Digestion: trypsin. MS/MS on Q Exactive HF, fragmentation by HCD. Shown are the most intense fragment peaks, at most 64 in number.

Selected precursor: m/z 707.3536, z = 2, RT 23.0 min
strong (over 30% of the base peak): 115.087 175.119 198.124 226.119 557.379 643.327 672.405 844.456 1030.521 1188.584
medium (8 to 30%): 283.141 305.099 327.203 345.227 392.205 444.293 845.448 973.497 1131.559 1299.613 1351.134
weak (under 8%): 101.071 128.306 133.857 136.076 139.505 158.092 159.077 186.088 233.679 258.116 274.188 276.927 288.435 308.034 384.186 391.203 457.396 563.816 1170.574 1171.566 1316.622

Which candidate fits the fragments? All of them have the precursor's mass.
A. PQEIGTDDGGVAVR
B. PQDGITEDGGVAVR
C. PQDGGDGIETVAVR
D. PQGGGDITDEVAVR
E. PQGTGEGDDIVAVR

Candidate E, PQGTGEGDDIVAVR. b and y ions that find a matching peak: 7 for A, 7 for B, 7 for C, 9 for D and 14 for E.

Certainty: confident, 99%
Peak identities:
y1 175.12
y2 274.19
y3 345.23
y4 444.29
y5 557.38
y6 672.41
y8 844.46
y9 973.50
y10 1030.52
y11 1131.56
y12 1188.58
b2 226.12
b3 283.14
b4 384.19
y1-NH3 158.09
y12-H2O 1170.57
y12-NH3 1171.57
y13-NH3 1299.61
a2 198.12
int GT 159.08
int QG 186.09
imm Q 101.07